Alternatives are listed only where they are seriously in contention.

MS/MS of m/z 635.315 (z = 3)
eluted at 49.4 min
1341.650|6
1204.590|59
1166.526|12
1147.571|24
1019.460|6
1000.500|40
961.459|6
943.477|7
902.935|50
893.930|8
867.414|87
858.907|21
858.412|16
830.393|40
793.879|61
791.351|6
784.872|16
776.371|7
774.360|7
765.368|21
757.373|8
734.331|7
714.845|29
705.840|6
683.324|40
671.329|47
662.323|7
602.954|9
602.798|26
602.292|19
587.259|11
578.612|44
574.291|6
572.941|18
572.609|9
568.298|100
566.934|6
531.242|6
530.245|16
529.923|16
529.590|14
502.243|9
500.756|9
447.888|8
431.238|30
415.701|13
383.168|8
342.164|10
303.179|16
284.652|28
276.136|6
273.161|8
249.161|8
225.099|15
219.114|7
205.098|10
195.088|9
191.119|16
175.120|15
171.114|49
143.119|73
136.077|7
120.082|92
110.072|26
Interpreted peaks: y1 175.12, y2 303.18, y3 431.24, y4 568.30, y4^2 284.65, y5 683.32, y5^2 342.16, y6 830.39, y6^2 415.70, y7 943.48, y8 1000.50, y8^2 500.76, y9 1147.57, y9^2 574.29, y10 1204.59, y10^2 602.80, y11 1341.65, y11^2 671.33, y12^2 714.85, y13^2 765.37, y14^2 793.88, y14^3 529.59, y15^2 867.41, y15^3 578.61, y16^2 902.94, y16^3 602.29, b2 171.11, b8 757.37, b10 961.46, y4-NH3^2 276.14, y11-H2O^2 662.32, y12-H2O^2 705.84, y14-H2O^2 784.87, y15-H2O^2 858.41, y15-NH3^2 858.91, y16-H2O^2 893.93, a2 143.12, internal-AF-CO 191.12, internal-HG 195.09, internal-FG 205.10, internal-AF 219.11, internal-SH 225.10, internal-GTSH 383.17, imm H 110.07, imm F 120.08, y14^3 13C 529.92
Ranking: {"VAFGTSHGFGLFDHQQR": 0.99}
Modifications: none
Intensity explained: 89%
Protein: LLGL scribble cell polarity complex component 2 (LLGL2, Q6P1M3)
Taxon: Homo sapiens
Order taken from the database: none

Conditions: organism=Homo sapiens. Fragmented by HCD.